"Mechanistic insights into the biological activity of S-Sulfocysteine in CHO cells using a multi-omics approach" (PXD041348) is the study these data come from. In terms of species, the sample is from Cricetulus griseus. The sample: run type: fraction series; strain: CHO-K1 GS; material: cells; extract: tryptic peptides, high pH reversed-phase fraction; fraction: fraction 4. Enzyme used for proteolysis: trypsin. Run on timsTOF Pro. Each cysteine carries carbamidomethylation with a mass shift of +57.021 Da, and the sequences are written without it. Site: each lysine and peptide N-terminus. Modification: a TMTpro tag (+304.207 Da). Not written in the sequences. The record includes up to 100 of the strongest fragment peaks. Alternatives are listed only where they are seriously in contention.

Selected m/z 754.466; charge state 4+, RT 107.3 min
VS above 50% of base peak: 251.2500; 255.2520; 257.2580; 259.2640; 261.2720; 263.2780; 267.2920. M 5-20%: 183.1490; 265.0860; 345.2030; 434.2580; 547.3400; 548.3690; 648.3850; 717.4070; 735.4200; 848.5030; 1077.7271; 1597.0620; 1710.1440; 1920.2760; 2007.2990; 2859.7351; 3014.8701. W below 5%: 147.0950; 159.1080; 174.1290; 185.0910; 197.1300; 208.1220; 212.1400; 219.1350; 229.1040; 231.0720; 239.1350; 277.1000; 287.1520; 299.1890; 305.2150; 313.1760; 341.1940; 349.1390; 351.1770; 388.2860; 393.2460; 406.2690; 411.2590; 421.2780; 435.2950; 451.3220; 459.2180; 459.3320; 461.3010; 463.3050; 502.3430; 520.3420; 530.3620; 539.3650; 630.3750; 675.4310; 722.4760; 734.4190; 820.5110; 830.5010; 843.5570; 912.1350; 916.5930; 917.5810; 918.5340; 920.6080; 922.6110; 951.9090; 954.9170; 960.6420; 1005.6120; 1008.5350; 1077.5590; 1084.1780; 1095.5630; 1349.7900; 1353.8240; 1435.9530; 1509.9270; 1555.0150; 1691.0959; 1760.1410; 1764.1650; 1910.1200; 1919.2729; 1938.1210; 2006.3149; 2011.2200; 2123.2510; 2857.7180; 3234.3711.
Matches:
- ELTSICSPIISKPKPK [90%]
Modifications: only the fixed ones
Monoisotopic mass: 3013.8356 Da
Intensity explained: 16%
Measured neutral mass: 3013.835 Da
Order not fixed by the main ion series: P8-I9, S11-K12, P13-K14
Interpreted peaks: whole tag (305.2150) | b(1) (434.2580) | y(1) (451.3220) | y(2)-18 (530.3620) | y(4)^2 (539.3650) | b(2) (547.3400) | y(2) (548.3690) | b(3)-18 (630.3750) | b(3) (648.3850) | b(4)-18 (717.4070) | b(4) (735.4200) | a(5) (820.5110) | b(5)-18 (830.5010) | b(5) (848.5030) | y(9)^2 (960.6420) | precursor^3 (1005.6120) | b(6) (1008.5350) | b(7)-18 (1077.5590) | y(4) (1077.7271) | y(11)^2 (1084.1780) | b(7) (1095.5630) | y(6) (1597.0620) | y(7) (1710.1440) | a(12) (1910.1200) | y(9) (1920.2760) | b(12) (1938.1210) | y(10) (2007.2990)